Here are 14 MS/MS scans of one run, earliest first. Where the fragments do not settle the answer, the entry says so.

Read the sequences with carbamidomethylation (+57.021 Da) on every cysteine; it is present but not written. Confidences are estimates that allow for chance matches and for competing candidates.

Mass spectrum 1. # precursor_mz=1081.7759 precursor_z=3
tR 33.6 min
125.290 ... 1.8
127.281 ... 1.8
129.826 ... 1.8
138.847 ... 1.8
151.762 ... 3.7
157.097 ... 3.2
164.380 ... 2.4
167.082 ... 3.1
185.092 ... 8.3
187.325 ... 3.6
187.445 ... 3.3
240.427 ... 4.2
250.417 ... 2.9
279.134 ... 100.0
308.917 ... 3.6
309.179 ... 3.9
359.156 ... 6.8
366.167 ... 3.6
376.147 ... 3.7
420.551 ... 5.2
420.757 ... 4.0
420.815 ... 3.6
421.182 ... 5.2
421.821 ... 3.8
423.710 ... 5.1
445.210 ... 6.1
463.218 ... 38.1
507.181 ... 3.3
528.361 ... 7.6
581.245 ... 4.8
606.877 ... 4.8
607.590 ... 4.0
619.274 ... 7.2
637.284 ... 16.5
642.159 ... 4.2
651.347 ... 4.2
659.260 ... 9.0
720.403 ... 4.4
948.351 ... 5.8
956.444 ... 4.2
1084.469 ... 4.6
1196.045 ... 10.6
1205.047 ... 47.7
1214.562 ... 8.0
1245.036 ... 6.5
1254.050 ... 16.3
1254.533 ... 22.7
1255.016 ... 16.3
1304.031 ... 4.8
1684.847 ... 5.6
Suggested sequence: no peptide assigned

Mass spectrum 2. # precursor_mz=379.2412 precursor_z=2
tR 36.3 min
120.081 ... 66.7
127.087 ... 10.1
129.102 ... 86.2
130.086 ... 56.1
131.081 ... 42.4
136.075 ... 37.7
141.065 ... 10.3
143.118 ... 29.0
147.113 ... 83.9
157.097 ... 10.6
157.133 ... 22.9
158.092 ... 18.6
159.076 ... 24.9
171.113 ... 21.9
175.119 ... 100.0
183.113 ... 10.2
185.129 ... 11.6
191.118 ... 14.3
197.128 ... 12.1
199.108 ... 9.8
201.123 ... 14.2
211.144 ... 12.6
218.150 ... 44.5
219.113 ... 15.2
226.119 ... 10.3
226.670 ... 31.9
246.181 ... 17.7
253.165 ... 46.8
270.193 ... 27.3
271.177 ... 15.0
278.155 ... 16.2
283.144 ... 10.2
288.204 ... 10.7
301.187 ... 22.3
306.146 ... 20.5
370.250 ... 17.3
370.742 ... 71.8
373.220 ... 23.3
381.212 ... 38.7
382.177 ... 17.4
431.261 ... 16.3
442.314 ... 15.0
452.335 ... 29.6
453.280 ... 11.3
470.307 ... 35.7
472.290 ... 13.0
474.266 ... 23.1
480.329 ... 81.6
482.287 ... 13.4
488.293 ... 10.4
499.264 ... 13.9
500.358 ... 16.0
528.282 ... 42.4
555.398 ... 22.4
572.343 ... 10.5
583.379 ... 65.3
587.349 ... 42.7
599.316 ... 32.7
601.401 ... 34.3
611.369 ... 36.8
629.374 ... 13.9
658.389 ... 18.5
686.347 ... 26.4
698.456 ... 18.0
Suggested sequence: no reliable match

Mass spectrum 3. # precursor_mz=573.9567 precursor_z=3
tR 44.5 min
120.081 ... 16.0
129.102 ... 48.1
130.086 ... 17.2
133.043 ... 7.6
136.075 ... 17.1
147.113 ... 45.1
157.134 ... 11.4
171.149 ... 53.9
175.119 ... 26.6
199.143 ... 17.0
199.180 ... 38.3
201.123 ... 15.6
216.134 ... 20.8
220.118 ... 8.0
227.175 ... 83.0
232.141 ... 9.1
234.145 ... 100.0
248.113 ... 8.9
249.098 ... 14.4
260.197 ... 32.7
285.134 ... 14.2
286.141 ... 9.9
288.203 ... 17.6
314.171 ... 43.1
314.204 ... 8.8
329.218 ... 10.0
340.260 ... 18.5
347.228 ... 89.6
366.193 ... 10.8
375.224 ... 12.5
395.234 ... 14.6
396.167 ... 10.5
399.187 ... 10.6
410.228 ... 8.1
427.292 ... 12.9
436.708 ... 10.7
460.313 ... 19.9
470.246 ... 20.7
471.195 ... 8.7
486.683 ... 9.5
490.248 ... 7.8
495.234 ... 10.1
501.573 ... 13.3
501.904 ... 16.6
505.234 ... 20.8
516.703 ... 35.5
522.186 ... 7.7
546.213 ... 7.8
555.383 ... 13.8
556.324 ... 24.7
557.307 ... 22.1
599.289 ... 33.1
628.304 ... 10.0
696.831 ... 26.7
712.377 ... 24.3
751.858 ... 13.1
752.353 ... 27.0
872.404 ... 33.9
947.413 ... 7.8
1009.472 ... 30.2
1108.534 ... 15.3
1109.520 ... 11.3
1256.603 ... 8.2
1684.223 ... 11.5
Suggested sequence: none found
Seems to contain ions of: VVQHFVHCIETHGR, charge 3, m/z 573.62; its peaks: y1 175.119, b2 199.143, y2 232.141, y4 470.246, y5 599.289, y6 712.377, y7 872.404, y9 1108.534

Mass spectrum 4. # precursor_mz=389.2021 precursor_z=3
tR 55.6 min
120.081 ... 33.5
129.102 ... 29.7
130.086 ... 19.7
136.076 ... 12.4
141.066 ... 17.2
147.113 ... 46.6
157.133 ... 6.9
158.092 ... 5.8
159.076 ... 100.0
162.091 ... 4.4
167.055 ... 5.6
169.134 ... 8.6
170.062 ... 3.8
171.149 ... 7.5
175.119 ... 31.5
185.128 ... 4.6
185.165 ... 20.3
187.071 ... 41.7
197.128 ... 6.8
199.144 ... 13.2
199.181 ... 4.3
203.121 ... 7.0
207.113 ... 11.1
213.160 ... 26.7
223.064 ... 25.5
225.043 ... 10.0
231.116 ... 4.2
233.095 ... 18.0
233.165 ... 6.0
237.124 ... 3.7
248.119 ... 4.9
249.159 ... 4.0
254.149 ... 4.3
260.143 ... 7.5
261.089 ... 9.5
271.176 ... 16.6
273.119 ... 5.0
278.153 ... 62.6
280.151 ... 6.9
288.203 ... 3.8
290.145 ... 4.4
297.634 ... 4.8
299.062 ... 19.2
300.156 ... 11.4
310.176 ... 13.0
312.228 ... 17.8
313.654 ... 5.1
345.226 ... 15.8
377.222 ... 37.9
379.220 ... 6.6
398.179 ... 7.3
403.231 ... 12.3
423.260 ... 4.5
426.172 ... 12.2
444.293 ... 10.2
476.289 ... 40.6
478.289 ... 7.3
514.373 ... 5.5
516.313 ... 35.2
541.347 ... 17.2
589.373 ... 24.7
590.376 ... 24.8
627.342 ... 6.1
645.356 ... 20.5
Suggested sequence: EMFLEDILR [more likely than not]
Identified fragments: {"y4": 516.313, "imm. F": 120.081, "y1": 175.119, "y5": 645.356, "a2": 233.095, "y2-NH3": 271.176, "b2": 261.089, "y5-H2O": 627.342, "y1-NH3": 158.092, "y2": 288.203}

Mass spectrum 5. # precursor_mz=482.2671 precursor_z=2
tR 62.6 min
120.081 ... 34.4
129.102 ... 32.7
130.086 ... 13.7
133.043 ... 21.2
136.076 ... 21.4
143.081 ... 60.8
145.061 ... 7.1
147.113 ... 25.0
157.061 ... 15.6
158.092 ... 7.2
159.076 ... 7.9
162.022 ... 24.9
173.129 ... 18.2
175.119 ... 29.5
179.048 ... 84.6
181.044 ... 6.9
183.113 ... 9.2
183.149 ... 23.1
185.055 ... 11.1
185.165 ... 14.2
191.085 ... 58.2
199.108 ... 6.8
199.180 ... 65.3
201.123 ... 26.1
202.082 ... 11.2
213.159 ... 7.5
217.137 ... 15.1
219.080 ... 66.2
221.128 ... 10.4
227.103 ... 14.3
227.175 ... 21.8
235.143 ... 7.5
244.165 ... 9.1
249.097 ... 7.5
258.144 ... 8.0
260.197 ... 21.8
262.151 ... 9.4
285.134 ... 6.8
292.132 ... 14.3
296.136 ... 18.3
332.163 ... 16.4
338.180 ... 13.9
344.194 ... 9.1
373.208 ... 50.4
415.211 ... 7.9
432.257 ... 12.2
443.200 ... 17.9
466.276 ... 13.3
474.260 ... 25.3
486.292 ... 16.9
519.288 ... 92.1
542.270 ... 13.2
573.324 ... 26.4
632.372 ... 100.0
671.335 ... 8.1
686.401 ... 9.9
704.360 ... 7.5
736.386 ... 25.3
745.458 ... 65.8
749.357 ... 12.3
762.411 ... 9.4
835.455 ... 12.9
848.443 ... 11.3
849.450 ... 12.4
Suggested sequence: SMIISASVR [highly likely]
Identified fragments: {"y6": 632.372, "y5": 519.288, "b2": 219.080, "y7": 745.458, "a2": 191.085, "y1": 175.119, "b3": 332.163, "y4": 432.257, "y3-NH3": 344.194, "internal ASV": 258.144, "y1-NH3": 158.092}

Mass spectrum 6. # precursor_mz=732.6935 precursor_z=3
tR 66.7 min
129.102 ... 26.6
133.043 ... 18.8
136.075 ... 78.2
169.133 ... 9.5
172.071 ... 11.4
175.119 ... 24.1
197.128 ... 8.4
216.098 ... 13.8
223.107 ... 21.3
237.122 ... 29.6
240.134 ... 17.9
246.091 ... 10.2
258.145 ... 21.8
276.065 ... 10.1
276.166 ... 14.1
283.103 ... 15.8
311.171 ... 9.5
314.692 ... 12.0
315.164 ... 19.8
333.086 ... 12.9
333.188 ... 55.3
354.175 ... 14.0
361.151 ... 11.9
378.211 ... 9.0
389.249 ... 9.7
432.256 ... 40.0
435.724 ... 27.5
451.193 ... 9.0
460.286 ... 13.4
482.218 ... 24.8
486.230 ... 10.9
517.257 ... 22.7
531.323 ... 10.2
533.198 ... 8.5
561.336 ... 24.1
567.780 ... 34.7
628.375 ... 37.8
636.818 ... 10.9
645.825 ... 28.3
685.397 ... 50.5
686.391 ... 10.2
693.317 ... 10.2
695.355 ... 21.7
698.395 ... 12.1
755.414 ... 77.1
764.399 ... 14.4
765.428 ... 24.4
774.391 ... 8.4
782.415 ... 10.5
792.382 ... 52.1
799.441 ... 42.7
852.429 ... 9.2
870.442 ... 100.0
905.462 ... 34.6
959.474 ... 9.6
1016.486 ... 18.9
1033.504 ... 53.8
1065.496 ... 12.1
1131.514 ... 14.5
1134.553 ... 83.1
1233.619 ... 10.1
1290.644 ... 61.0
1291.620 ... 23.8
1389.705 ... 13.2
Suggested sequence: unidentified
Seems to contain ions of: NMVHPNVICDGCNGPVVGTR, charge 3, m/z 732.67; its peaks: y1 175.119, b2 246.091, y2 276.166, y3 333.188, y4 432.256, b4 482.218, y5 531.323, y6 628.375, y7 685.397, b6 693.317, b7 792.382, y8 799.441, b8 905.462, y9 959.474, b9 1065.496, y11 1131.514

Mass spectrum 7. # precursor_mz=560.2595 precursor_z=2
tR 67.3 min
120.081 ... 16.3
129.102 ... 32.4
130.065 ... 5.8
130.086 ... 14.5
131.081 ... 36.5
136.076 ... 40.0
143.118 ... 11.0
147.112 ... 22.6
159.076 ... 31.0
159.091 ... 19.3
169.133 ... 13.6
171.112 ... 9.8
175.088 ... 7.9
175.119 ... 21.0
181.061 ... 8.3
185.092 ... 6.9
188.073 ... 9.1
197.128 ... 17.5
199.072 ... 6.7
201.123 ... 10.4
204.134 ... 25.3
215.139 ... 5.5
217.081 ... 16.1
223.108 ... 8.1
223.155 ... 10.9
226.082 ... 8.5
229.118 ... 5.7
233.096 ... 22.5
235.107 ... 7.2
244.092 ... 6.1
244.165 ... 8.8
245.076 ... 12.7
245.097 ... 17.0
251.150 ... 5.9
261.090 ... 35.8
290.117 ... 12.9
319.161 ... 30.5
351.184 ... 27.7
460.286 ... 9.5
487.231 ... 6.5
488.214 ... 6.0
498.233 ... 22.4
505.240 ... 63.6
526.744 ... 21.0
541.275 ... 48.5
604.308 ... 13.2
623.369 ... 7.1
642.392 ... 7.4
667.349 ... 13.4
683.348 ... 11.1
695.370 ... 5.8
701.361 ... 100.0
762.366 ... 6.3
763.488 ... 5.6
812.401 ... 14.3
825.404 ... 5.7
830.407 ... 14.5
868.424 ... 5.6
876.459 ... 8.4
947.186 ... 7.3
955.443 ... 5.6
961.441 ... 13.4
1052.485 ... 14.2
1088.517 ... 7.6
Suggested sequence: no reliable match

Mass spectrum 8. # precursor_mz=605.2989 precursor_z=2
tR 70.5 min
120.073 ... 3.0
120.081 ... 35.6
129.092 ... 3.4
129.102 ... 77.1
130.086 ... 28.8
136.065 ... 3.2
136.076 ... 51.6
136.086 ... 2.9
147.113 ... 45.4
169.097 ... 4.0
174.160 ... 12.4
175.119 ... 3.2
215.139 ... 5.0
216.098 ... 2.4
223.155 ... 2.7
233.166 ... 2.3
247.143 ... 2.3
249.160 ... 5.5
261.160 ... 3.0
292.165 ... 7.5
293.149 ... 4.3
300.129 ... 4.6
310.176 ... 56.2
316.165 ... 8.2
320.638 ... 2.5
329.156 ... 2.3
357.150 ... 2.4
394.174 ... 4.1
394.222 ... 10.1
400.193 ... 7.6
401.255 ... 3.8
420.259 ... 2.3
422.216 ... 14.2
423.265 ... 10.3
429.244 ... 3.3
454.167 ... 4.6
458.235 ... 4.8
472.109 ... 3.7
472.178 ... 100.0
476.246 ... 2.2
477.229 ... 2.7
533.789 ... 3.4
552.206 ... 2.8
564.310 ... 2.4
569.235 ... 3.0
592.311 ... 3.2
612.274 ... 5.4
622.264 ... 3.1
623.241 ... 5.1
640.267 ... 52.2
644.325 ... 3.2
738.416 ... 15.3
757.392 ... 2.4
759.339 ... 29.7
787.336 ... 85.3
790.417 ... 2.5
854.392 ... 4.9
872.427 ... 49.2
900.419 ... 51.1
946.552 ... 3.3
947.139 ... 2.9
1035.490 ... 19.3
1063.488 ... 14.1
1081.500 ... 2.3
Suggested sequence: none found

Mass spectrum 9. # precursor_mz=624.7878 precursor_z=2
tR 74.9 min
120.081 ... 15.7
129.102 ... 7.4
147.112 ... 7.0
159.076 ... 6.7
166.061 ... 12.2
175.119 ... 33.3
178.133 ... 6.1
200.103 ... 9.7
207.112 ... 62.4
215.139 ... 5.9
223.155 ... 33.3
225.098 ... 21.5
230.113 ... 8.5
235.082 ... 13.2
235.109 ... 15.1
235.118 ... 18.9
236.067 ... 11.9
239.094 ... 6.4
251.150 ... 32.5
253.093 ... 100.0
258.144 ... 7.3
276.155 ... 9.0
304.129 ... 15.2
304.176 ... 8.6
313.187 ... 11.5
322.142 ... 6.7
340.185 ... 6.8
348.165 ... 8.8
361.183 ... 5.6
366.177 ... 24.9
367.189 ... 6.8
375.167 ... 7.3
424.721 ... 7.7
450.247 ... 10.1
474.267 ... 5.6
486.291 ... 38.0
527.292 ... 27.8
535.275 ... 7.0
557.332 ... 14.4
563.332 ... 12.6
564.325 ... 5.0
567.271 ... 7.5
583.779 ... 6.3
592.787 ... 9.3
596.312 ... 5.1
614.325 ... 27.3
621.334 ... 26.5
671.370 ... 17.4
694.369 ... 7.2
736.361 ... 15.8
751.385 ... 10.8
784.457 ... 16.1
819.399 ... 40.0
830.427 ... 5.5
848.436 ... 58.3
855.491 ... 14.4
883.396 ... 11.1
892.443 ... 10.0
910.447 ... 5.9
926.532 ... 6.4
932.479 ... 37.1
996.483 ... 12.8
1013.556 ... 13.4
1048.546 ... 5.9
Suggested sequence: not identified
Seems to contain ions of: HLAQLMESIPHSPGPTR, charge 3, m/z 624.32; its peaks: y1 175.119, b2 251.150, b4 450.247, y5 527.292, b5 563.332, y6 614.325, b6 694.369, y7 751.385, y8 848.436, b8 910.447, y10 1048.546

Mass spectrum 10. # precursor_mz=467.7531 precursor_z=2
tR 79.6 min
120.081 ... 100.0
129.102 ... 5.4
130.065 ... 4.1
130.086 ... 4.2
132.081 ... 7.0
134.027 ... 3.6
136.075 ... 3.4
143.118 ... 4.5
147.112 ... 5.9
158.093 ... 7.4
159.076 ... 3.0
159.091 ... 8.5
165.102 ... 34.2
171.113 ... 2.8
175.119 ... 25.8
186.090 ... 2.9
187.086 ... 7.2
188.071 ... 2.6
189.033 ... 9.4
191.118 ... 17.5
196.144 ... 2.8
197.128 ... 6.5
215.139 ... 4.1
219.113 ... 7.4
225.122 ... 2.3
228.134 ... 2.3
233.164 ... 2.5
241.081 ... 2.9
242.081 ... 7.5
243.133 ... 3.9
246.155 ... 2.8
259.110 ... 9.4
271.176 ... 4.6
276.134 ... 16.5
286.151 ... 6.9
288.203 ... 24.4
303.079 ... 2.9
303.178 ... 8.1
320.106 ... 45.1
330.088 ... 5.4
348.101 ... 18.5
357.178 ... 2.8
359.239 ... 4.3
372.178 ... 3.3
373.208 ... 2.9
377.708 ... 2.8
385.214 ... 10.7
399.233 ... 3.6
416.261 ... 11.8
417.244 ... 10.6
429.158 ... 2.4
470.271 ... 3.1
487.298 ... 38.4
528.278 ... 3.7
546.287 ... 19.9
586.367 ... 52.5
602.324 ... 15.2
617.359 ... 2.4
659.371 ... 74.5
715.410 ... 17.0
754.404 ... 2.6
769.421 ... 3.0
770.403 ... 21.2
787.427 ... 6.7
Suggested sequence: FQLEELR [highly likely]
Identified fragments: {"imm. F": 120.081, "y5": 659.371, "y1": 175.119, "y2": 288.203, "y6-NH3": 770.403, "y4": 546.287, "b2": 276.134, "y6-H2O++": 385.214, "y3": 417.244, "b2-NH3": 259.110, "y1-NH3": 158.093, "y6": 787.427, "y2-NH3": 271.176, "internal LE-CO": 215.139, "internal LE": 243.133, "y4-H2O": 528.278, "y3-H2O": 399.233, "internal LEE": 372.178, "y6-H2O": 769.421, "internal LE-H2O": 225.122}

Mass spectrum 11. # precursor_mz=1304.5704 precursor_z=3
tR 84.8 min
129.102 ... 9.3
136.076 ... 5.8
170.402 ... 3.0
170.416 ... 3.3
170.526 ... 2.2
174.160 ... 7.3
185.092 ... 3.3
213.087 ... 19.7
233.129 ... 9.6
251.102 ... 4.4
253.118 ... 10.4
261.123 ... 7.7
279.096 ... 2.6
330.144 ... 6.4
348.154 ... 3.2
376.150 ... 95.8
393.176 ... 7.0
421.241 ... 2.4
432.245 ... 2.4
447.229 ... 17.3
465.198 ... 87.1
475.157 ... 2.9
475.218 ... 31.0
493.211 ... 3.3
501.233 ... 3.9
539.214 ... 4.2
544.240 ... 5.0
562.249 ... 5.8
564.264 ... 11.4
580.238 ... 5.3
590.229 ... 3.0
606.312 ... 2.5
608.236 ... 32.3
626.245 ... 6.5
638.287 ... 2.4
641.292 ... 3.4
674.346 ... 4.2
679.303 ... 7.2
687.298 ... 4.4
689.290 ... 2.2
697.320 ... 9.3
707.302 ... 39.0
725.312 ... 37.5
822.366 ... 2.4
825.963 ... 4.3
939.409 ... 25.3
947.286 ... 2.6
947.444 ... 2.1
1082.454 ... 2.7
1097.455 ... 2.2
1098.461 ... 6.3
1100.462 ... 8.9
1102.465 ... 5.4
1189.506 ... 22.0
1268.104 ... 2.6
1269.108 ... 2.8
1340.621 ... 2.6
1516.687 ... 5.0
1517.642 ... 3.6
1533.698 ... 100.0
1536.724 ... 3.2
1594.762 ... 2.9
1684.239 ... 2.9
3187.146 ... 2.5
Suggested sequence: no peptide assigned

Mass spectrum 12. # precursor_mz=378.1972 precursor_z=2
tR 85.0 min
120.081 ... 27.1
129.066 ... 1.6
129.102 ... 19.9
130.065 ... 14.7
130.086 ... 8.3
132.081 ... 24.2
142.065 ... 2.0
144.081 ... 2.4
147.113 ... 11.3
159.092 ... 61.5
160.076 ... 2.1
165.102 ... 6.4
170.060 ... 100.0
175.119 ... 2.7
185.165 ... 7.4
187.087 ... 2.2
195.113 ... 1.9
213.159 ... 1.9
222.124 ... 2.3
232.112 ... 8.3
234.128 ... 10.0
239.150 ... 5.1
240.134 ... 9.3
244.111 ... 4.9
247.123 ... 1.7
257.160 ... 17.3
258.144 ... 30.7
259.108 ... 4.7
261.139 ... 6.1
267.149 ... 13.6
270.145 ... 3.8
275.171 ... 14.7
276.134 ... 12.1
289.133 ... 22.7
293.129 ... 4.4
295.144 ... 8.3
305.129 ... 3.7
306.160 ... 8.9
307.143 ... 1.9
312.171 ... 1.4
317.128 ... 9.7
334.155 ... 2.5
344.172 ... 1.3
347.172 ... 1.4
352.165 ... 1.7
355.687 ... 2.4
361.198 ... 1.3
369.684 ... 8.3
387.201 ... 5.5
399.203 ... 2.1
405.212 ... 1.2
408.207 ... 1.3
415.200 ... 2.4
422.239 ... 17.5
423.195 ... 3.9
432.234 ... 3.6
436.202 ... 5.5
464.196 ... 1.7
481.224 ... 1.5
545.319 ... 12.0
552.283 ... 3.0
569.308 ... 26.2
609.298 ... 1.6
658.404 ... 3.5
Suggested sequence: unassigned

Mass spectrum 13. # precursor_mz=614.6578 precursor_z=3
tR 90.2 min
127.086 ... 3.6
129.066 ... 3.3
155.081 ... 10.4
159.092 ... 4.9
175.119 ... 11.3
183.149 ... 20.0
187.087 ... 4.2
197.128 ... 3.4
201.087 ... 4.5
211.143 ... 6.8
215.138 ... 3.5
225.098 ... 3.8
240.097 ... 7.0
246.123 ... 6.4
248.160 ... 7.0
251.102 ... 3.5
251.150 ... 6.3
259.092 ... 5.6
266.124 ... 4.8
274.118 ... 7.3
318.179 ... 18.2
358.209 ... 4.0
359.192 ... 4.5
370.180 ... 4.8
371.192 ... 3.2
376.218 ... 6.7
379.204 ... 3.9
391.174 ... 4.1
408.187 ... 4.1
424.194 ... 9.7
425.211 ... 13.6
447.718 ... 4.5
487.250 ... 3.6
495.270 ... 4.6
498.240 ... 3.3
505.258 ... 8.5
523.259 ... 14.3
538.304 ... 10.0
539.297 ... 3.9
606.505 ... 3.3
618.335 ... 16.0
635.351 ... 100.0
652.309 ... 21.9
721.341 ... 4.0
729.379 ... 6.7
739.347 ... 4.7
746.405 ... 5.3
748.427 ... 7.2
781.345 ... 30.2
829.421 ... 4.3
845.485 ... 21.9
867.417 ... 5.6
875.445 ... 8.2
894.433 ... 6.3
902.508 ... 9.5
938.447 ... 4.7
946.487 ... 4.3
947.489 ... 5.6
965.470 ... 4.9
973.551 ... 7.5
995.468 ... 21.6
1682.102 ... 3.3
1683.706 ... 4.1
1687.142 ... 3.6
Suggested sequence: not identified
Seems to contain ions of: HSQAVEELAEQLEQTK, charge 3, m/z 613.97; its peaks: b2 225.098, y2 248.160, y3 376.218, b4 424.194, y4 505.258, b5 523.259, b6 652.309, y6 746.405, b7 781.345, y7 875.445, b8 894.433, y8 946.487, b9 965.470

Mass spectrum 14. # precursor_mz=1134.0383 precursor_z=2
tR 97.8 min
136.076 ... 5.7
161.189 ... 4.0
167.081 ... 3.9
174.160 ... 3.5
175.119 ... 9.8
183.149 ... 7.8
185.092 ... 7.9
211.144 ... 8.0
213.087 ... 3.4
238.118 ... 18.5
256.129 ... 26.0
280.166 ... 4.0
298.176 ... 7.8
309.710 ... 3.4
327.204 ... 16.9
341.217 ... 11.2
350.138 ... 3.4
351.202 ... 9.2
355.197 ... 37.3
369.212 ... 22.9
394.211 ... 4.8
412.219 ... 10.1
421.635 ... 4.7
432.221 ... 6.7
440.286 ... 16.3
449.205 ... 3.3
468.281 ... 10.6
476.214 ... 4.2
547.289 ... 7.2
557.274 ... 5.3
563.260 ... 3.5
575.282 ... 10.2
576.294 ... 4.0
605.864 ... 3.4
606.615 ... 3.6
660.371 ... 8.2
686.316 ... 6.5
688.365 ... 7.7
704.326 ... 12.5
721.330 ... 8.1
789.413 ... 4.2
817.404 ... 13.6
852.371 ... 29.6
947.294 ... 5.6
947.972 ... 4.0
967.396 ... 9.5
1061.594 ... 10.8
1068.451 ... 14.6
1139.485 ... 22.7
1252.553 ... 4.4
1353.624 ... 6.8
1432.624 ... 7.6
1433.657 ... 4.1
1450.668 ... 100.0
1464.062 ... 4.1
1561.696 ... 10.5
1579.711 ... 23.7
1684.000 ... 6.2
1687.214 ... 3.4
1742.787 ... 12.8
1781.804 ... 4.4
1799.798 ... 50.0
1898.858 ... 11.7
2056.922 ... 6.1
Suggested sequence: no confident match

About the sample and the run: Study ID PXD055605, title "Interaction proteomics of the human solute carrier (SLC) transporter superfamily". Sample origin: Homo sapiens. Experimental condition: strain: HEK 293 Jump In T-REx; material: cells; genotype: overexpression of strep-HA-tagged SLC15A3; treatment: doxycycline induction; dose: 1 µg/mL doxycycline; time: 24 h induction; medium: high-glucose DMEM with 10% FBS; extract: StrepTactin affinity purification. Proteins were digested with trypsin. Acquired on Q Exactive with HCD.